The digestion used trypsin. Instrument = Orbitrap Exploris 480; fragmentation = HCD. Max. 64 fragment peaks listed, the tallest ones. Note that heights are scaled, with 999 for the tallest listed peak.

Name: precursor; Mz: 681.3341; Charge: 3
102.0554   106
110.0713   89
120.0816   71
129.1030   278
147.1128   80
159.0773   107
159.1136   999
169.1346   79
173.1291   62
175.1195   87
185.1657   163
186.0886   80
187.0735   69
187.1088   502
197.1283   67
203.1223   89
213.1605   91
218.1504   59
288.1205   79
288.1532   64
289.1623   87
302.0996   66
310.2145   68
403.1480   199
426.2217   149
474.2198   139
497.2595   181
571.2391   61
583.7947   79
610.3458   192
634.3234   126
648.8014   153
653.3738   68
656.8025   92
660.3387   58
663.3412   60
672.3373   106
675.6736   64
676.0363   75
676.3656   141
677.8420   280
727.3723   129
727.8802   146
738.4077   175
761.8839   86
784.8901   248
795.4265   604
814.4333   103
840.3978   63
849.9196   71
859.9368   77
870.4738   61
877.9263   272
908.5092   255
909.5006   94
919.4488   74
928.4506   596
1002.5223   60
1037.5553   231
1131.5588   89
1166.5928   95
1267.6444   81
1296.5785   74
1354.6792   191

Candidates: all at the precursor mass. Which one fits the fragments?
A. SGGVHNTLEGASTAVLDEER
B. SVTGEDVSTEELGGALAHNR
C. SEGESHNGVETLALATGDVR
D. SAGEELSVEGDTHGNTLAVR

It's B: SVTGEDVSTEELGGALAHNR. b and y ions matched: 1 for A, 22 for B, 2 for C and 3 for D.

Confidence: very high
Fragment annotation:
ion	m/z
a2	159.1136
y8	795.4265
y18 2+	928.4506
b2	187.1088
y13 2+	677.8420
y17 2+	877.9263
y9	908.5092
y15 2+	784.8901
y10	1037.5553
TGED internal	403.1480
y5	610.3458
y13	1354.6792
y4	497.2595
y7	738.4077
y3	426.2217
y14 2+ M+1	727.8802
b5	474.2198
y14 2+	727.3723
y12 2+	634.3234
TG internal	159.0773
imm(E)	102.0554
y11	1166.5928
imm(H)	110.0713
y1	175.1195
y2	289.1623
y12	1267.6444
GGA internal	186.0886
y11 2+	583.7947
TGE internal	288.1205
y18-H2O 2+	919.4488
GE internal	187.0735
GED internal	302.0996
b3	288.1532
y16-H2O 2+	840.3978
b6-H2O	571.2391